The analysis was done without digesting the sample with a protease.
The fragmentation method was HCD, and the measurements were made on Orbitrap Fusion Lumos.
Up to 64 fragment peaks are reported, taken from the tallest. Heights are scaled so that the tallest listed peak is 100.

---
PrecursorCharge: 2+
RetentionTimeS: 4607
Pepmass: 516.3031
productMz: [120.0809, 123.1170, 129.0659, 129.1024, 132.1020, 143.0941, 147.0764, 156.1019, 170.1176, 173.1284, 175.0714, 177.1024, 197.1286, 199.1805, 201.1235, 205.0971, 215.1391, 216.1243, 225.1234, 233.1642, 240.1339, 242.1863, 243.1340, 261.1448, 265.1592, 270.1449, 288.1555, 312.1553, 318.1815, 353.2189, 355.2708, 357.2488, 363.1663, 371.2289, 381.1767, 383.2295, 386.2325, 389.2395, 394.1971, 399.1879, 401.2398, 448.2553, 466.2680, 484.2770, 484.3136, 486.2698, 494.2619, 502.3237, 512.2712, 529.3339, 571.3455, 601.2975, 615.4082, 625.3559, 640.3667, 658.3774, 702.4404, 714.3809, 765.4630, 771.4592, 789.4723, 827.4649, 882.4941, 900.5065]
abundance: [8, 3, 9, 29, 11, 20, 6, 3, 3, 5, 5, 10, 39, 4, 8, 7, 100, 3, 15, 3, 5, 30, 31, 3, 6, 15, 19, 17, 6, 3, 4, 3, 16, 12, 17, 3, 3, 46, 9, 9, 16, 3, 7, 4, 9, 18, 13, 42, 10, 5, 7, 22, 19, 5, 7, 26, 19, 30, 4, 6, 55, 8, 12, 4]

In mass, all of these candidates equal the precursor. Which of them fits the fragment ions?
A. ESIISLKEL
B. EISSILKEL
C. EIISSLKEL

Chosen: B (EISSILKEL).

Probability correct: 99%
What each peak is: 132.1020 (y1); 147.0764 (int. SS-CO); 173.1284 (int. IS-CO); 175.0714 (int. SS); 201.1235 (int. IS); 215.1391 (a2); 225.1234 (b2-H2O); 242.1863 (int. LK); 243.1340 (b2); 261.1448 (y2); 270.1449 (int. ISS-H2O); 288.1555 (int. ISS); 312.1553 (b3-H2O); 355.2708 (int. ILK); 371.2289 (y3-H2O); 386.2325 (b7^2+); 389.2395 (y3); 399.1879 (b4-H2O); 401.2398 (int. ISSI); 484.3136 (y4-H2O); 502.3237 (y4); 512.2712 (b5-H2O); 615.4082 (y5); 625.3559 (b6-H2O); 702.4404 (y6); 771.4592 (b7); 789.4723 (y7); 882.4941 (b8-H2O); 900.5065 (b8)